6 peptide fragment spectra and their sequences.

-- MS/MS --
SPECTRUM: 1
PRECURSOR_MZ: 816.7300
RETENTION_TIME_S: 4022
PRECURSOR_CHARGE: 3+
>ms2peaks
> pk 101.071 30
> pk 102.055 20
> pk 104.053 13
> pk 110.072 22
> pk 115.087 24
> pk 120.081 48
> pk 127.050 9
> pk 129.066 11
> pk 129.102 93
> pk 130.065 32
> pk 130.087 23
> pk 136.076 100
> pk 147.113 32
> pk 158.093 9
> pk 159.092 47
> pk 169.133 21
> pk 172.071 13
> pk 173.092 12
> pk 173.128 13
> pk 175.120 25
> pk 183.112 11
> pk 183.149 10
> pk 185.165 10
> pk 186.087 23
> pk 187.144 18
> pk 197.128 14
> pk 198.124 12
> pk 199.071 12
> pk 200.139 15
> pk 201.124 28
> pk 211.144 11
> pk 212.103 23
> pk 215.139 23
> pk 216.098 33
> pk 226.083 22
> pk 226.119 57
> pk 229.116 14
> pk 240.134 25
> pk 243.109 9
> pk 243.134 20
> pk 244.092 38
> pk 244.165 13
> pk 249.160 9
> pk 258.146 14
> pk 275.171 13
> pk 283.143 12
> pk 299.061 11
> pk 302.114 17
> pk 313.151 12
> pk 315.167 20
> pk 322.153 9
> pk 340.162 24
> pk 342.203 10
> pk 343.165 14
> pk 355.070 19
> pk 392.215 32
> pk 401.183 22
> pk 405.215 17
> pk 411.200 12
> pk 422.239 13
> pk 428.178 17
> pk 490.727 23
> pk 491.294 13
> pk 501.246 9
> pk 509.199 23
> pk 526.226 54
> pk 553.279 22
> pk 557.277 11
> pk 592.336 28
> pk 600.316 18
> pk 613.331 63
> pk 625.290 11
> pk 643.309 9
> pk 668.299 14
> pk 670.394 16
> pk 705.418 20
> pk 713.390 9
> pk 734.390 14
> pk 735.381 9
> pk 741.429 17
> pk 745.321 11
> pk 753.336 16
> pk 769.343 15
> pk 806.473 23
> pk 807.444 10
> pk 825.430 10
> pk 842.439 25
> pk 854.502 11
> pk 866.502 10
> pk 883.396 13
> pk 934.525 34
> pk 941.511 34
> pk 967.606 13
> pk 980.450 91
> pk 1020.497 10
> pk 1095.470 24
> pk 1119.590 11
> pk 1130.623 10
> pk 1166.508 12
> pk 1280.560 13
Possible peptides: {"AKDWVLEVPQNADPNTDMFQK selected as M+2": "99%"}
Share of listed intensity explained: 43%
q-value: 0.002
Identified fragments: 101.071 -> immonium Q, 102.055 -> immonium E, 104.053 -> immonium M, 120.081 -> immonium F, 129.102 -> y1-H2O+, 130.087 -> y1-NH3+, 147.113 -> y1+, 159.092 -> immonium W, 183.112 -> b2-NH3+, 200.139 -> b2+, 258.146 -> y2-NH3+, 275.171 -> y2+, 313.151 -> PNT internal, 315.167 -> b3+, 340.162 -> PQN internal, 342.203 -> VLE internal, 401.183 -> DWV internal, 405.215 -> y3-NH3+, 411.200 -> PQNA internal, 422.239 -> y3+, 428.178 -> DPNT internal, 490.727 -> y8++, 501.246 -> b4+, 526.226 -> PQNAD internal, 553.279 -> y4+, 600.316 -> b5+, 668.299 -> y5+, 713.390 -> b6+, 753.336 -> y13++, 769.343 -> y6+, 842.439 -> b7+, 883.396 -> y7+, 941.511 -> b8+, 980.450 -> y8+, 1095.470 -> y9+, 1166.508 -> y10+, 1280.560 -> y11+

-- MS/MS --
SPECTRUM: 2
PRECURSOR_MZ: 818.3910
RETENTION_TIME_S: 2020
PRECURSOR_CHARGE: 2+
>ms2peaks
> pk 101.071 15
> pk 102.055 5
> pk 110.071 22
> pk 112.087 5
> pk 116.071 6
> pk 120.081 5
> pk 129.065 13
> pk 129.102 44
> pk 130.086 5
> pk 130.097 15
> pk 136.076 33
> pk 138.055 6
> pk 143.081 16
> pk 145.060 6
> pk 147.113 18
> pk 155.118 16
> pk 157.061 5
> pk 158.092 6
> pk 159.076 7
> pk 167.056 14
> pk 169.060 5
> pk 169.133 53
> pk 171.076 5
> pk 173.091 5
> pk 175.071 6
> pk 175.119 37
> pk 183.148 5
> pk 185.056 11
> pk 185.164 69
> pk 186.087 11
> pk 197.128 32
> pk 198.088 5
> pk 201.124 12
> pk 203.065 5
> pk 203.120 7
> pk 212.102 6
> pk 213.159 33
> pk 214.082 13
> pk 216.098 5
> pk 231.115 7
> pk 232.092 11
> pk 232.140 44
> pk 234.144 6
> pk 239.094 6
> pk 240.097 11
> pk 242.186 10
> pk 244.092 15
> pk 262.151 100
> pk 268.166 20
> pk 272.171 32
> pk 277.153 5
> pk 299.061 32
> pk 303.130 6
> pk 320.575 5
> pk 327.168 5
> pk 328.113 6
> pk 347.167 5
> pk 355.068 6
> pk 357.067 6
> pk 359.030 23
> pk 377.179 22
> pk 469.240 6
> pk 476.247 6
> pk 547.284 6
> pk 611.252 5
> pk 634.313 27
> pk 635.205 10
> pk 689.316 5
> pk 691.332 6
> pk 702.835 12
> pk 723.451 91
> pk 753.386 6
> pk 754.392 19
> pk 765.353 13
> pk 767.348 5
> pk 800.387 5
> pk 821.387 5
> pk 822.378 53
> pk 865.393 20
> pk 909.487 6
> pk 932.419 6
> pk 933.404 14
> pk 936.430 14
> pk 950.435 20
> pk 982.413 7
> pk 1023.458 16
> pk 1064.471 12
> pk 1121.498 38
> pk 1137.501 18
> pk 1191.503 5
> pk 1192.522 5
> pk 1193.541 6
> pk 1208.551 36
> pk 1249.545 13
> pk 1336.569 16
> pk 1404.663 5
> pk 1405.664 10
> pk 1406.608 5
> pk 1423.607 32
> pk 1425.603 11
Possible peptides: {"IVSSGAGNQGMSAVN[+0.9840]SR": "99%"}
Share of listed intensity explained: 39%
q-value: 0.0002
Source protein: RE74585p (Dmel\CG9775, Q9VN39)
Identified fragments: 101.071 -> immonium Q, 112.087 -> immonium R-NH3, 158.092 -> y1-NH3+, 175.119 -> y1+, 185.164 -> a2+, 186.087 -> GAG internal, 198.088 -> SGA-H2O internal, 213.159 -> b2+, 214.082 -> SSG-H2O internal, 216.098 -> SGA internal, 232.092 -> SSG internal, 262.151 -> y2+, 303.130 -> SSGA internal, 377.179 -> y3+, 476.247 -> y4+, 547.284 -> y5+, 634.313 -> y6+, 765.353 -> y7+, 822.378 -> y8+, 932.419 -> y9-H2O+, 933.404 -> y9-NH3+, 950.435 -> y9+, 1064.471 -> y10+, 1121.498 -> y11+, 1192.522 -> y12+, 1249.545 -> y13+, 1336.569 -> y14+, 1406.608 -> y15-NH3+, 1423.607 -> y15+

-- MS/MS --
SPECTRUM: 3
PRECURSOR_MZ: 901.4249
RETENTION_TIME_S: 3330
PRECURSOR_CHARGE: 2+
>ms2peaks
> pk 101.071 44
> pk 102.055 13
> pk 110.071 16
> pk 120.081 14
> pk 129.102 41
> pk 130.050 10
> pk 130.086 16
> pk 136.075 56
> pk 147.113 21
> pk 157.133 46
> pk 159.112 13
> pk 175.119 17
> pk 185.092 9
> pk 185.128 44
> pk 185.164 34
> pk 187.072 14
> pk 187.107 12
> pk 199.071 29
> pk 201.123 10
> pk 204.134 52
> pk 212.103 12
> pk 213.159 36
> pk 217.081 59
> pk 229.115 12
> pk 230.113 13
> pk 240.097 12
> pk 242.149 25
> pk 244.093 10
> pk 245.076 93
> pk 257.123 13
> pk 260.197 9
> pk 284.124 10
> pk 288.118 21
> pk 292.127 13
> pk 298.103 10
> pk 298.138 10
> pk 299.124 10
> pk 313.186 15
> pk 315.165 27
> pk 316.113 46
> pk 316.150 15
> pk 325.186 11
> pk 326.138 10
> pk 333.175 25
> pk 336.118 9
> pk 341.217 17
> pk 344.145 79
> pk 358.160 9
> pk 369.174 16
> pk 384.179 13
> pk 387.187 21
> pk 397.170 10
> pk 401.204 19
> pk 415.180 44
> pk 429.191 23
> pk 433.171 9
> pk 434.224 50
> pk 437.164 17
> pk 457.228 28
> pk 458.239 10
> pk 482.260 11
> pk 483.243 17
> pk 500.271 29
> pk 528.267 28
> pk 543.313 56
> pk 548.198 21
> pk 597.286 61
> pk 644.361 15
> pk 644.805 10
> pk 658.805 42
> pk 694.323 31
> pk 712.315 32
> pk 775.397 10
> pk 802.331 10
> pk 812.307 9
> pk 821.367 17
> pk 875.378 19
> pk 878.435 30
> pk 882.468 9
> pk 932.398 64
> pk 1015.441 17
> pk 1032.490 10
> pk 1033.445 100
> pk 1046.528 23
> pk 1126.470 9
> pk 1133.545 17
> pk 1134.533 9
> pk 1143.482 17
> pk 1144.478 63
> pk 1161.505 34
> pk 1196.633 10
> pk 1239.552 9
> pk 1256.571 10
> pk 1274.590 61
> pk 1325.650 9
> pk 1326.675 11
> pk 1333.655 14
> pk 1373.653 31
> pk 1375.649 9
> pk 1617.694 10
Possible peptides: {"IAN[+0.9840]EVLQTGYDYTEGK": "98%"}
Share of listed intensity explained: 54%
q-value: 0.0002
Source protein: ATP synthase subunit gamma, mitochondrial (ATPsyngamma, O01666)
Identified fragments: 101.071 -> immonium Q, 102.055 -> immonium E, 129.102 -> y1-H2O+, 130.086 -> y1-NH3+, 136.075 -> immonium Y, 147.113 -> y1+, 157.133 -> a2+, 185.128 -> b2+, 187.107 -> y2-NH3+, 204.134 -> y2+, 288.118 -> TEG internal, 298.103 -> AN[+0.9840]E-H2O internal, 315.165 -> y3-H2O+, 316.113 -> AN[+0.9840]E internal, 316.150 -> y3-NH3+, 333.175 -> y3+, 336.118 -> GYD internal, 341.217 -> VLQ internal, 344.145 -> N[+0.9840]EV internal, 415.180 -> AN[+0.9840]EV internal, 434.224 -> y4+, 437.164 -> TGYD internal, 457.228 -> N[+0.9840]EVL internal, 500.271 -> a5+, 528.267 -> b5+, 597.286 -> y5+, 712.315 -> y6+, 875.378 -> y7+, 932.398 -> y8+, 1015.441 -> y9-H2O+, 1033.445 -> y9+, 1143.482 -> y10-H2O+, 1144.478 -> y10-NH3+, 1161.505 -> y10+, 1256.571 -> y11-H2O+, 1274.590 -> y11+, 1373.653 -> y12+

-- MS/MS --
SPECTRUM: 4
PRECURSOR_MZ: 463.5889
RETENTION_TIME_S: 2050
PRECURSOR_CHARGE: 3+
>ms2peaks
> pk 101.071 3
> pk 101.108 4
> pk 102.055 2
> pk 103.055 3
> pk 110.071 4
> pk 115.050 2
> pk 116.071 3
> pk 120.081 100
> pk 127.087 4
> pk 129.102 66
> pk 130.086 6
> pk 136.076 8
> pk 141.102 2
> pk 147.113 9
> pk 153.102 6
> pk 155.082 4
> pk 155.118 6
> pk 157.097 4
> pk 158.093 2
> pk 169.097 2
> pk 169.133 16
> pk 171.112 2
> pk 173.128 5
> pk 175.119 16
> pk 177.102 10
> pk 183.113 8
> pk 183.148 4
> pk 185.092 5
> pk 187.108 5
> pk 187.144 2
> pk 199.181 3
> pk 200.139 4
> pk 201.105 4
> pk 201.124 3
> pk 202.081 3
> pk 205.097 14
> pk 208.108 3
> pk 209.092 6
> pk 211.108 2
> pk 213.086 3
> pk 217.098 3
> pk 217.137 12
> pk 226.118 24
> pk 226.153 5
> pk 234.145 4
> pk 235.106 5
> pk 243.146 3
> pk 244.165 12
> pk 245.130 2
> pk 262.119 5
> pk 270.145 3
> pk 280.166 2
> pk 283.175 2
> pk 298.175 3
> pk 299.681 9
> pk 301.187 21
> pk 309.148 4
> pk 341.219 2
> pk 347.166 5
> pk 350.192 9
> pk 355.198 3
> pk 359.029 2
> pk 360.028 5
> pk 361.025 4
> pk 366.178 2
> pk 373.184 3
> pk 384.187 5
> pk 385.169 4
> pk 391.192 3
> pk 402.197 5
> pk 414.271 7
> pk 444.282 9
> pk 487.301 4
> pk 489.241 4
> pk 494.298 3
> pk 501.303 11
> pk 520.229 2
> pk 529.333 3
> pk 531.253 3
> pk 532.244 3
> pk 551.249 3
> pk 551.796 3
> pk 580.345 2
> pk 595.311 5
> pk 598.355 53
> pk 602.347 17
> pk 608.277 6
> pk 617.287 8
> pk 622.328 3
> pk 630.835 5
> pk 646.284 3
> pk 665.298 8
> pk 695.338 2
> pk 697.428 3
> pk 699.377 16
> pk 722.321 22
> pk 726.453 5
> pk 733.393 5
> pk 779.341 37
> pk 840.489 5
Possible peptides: {"KASN[+0.9840]FNKPSIGPK": "98%"}
Share of listed intensity explained: 48%
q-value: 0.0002
Source protein: Transgelin (Chd64, Q9VZI1)
Identified fragments: 101.108 -> a1+, 120.081 -> immonium F, 129.102 -> y1-H2O+, 130.086 -> y1-NH3+, 147.113 -> y1+, 183.113 -> b2-NH3+, 200.139 -> b2+, 226.153 -> y2-H2O+, 244.165 -> y2+, 270.145 -> b3-NH3+, 280.166 -> PSI-H2O internal, 283.175 -> y3-H2O+, 298.175 -> PSI internal, 299.681 -> y6++, 301.187 -> y3+, 355.198 -> PSIG internal, 384.187 -> b4-H2O+, 385.169 -> b4-NH3+, 402.197 -> b4+, 414.271 -> y4+, 501.303 -> y5+, 531.253 -> b5-H2O+, 532.244 -> b5-NH3+, 551.796 -> y10++, 580.345 -> y6-H2O+, 595.311 -> y11++, 598.355 -> y6+, 630.835 -> y12++, 646.284 -> b6-NH3+, 726.453 -> y7+, 840.489 -> y8+

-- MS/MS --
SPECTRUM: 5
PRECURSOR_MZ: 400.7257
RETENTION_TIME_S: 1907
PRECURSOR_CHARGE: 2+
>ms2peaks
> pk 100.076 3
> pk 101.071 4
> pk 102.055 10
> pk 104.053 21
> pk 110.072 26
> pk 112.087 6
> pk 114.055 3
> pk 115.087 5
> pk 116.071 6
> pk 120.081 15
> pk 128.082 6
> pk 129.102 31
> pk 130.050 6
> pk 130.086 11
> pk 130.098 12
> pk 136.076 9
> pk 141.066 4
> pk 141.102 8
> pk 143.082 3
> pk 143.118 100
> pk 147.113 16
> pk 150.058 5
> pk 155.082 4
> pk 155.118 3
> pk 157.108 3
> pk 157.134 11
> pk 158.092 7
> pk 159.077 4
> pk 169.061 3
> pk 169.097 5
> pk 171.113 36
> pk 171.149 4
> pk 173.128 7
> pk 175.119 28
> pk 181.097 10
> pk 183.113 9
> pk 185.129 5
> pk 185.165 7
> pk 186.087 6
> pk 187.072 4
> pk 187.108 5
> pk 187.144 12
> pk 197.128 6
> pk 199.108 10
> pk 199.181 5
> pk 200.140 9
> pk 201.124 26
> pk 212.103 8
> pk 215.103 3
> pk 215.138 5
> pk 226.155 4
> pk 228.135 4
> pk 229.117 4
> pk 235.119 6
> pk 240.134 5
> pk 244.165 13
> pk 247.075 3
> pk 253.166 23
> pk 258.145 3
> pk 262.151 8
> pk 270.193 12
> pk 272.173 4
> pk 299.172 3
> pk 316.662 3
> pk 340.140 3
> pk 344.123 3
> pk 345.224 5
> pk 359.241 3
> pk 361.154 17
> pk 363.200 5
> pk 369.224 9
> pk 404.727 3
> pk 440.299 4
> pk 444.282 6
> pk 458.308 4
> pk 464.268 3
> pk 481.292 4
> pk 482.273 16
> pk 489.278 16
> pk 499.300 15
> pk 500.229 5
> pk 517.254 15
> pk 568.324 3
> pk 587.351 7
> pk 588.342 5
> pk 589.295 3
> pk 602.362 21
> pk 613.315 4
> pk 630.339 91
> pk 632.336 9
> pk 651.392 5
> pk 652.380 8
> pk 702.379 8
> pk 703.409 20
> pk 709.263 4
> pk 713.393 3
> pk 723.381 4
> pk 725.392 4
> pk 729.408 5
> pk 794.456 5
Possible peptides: {"AVIRPNM": "95%"}
Share of listed intensity explained: 32%
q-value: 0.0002
Source protein: Poly(A) RNA polymerase, mitochondrial (MTPAP, O46102)
Cleavage: one end was not made by the enzyme
Identified fragments: 104.053 -> immonium M, 112.087 -> immonium R-NH3, 143.118 -> a2+, 150.058 -> y1+, 171.113 -> b2+, 247.075 -> y2-NH3+, 344.123 -> y3-NH3+, 361.154 -> y3+, 440.299 -> b4+, 500.229 -> y4-NH3+, 517.254 -> y4+, 613.315 -> y5-NH3+, 630.339 -> y5+, 651.392 -> b6+, 729.408 -> y6+

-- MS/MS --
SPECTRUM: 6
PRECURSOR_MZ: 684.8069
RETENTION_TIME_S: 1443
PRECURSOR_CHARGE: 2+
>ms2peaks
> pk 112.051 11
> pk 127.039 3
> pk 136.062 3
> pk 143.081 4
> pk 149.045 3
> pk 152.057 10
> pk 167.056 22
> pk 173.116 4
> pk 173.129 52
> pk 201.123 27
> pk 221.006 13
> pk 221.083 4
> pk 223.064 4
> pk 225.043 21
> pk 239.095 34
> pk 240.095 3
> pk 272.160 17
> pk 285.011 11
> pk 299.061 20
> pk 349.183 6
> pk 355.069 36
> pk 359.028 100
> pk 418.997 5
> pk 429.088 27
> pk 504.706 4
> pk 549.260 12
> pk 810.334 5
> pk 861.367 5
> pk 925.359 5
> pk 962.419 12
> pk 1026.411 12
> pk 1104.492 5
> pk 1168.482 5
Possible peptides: {"TVAATN[+0.9840]M[+15.9949]NAESSR": "95%"}
Share of listed intensity explained: 33%
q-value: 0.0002
Identified fragments: 173.129 -> a2+, 201.123 -> b2+, 272.160 -> b3+, 349.183 -> y3+, 504.706 -> y9-H2O++, 549.260 -> y5+, 810.334 -> y7+, 861.367 -> y8-CH4SO+, 925.359 -> y8+, 962.419 -> y9-CH4SO+, 1026.411 -> y9+, 1104.492 -> y11-CH4SO+, 1168.482 -> y11+

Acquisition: Sample: Drosophila melanogaster. The protease here was trypsin. Fragment spectra were generated by HCD and measured on Q Exactive.